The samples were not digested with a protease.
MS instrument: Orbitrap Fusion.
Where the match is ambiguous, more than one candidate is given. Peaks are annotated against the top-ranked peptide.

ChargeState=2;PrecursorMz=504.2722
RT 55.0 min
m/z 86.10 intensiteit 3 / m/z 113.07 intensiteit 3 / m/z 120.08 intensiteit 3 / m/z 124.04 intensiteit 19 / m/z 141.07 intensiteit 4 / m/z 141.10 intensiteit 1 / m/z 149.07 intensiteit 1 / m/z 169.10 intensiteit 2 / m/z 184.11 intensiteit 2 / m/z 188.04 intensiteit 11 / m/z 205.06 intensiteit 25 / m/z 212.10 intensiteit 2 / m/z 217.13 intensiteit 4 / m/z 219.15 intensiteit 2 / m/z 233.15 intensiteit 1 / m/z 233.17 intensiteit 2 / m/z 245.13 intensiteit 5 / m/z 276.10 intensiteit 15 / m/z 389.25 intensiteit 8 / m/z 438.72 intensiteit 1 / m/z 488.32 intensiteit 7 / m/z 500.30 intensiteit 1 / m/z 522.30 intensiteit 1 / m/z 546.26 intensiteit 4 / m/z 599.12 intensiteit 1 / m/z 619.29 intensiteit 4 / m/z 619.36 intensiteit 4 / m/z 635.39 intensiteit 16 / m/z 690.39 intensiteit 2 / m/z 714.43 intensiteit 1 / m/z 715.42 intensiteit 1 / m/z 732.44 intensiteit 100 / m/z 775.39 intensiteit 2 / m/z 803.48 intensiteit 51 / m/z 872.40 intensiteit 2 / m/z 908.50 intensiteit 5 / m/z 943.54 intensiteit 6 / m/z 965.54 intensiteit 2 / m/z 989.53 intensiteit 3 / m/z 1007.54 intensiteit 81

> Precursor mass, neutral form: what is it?
Applying (m/z − 1.00728) × 2 yields 1006.530 Da.

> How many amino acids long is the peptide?
Peptide length = 9 residues.

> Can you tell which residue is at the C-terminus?
L/I (leucine or isoleucine).

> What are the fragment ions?
233.15  y2
389.25  y3
488.32  y4
635.39  y5
732.44  y6
803.48  y7
205.06  b2
276.10  b3
619.29  b6
775.39  b7
438.72  b8(2+)
714.43  y6-H2O
715.42  y6-NH3
141.07  b2-CH4SO
212.10  b3-CH4SO
1007.54  p
141.10  AP-CO internal
169.10  AP internal
217.13  PF-CO internal
245.13  PF internal
500.30  PFVR internal
86.10  immonium L/I
120.08  immonium F

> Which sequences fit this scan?
  GM(ox)APFVRTL (confident, 99%)

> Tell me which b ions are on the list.
b2, b3, b6, b7 and b8.